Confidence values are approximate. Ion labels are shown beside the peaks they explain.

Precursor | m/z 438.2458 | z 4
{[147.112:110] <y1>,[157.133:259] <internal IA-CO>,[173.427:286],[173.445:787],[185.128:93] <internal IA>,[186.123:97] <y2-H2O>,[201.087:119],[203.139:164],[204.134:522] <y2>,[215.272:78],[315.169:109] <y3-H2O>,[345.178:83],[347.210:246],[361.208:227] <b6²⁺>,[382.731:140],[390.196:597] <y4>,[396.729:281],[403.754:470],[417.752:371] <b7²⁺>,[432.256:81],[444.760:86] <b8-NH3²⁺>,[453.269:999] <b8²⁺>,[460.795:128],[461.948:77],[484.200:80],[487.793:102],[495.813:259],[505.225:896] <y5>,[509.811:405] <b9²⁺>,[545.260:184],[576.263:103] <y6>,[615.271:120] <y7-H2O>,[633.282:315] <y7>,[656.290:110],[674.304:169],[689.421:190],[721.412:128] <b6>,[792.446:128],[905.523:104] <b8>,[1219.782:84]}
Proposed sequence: LRKGEHIALVGAN(+0.98)GEGK [confident, 99%]
Modifications: deamidation on N13
Calculated mass: 1748.9533 Da
Share of listed intensity explained: 57%
Backbone bonds with an ion: 10 of 16
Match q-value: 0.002
Protein: ABC-type transport system, ATP-binding protein (CD630_07850, Q189Y0)
Organism: Clostridioides difficile
Measured neutral mass: 1748.954 Da

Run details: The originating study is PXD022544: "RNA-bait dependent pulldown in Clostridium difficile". The sample was taken from Clostridioides difficile 630. RNA-binding proteins of Clostridium difficile strain 630 were captured from cell lysate with biotinylated bait RNAs on streptavidin beads and identified by mass spectrometry. Sample conditions: strain: 630; material: cell lysate; extract: RNA-bait pull-down eluate (streptavidin beads). Proteolytic enzyme: trypsin. Tandem mass spectra were obtained on Orbitrap Fusion by means of HCD fragmentation.